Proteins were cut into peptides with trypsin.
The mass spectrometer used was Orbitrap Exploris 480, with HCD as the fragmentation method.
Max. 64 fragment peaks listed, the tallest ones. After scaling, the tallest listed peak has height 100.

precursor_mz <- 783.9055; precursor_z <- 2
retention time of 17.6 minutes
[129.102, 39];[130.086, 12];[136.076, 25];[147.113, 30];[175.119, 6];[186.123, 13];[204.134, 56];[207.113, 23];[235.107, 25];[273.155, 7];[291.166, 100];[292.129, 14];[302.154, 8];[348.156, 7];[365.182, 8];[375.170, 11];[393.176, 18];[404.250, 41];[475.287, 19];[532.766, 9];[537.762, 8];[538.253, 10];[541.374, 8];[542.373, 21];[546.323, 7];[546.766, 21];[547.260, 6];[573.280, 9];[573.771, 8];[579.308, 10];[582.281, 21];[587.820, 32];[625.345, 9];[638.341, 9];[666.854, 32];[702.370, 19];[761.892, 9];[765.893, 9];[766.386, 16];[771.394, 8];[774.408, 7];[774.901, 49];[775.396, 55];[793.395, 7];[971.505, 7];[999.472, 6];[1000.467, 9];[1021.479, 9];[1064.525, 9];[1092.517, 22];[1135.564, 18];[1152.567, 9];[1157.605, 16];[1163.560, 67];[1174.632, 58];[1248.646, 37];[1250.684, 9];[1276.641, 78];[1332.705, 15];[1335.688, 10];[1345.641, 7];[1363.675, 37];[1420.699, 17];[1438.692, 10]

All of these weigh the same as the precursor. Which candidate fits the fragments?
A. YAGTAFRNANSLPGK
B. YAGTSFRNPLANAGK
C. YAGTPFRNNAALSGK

Option C: YAGTPFRNNAALSGK.

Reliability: confident
Fragment annotation: 129.102 is y1-H2O | 130.086 is y1-NH3 | 136.076 is imm. Y | 147.113 is y1 | 186.123 is y2-H2O | 204.134 is y2 | 207.113 is a2 | 235.107 is b2 | 273.155 is y3-H2O | 291.166 is y3 | 292.129 is b3 | 365.182 is a4 | 375.170 is b4-H2O | 393.176 is b4 | 404.250 is y4 | 475.287 is y5 | 537.762 is b10-H2O++ | 538.253 is b10-NH3++ | 546.323 is y6 | 546.766 is b10++ | 573.280 is b11-H2O++ | 573.771 is b11-NH3++ | 579.308 is y11-NH3++ | 582.281 is b11++ | 587.820 is y11++ | 638.341 is y12++ | 666.854 is y13++ | 702.370 is y14++ | 774.408 is y8 | 774.901 is precursor-H2O++ | 775.396 is precursor-NH3++ | 793.395 is b7 | 1021.479 is b9 | 1064.525 is a10 | 1092.517 is b10 | 1135.564 is a11 | 1157.605 is y11-NH3 | 1163.560 is b11 | 1174.632 is y11 | 1248.646 is a12 | 1276.641 is b12 | 1332.705 is y13 | 1363.675 is b13 | 1420.699 is b14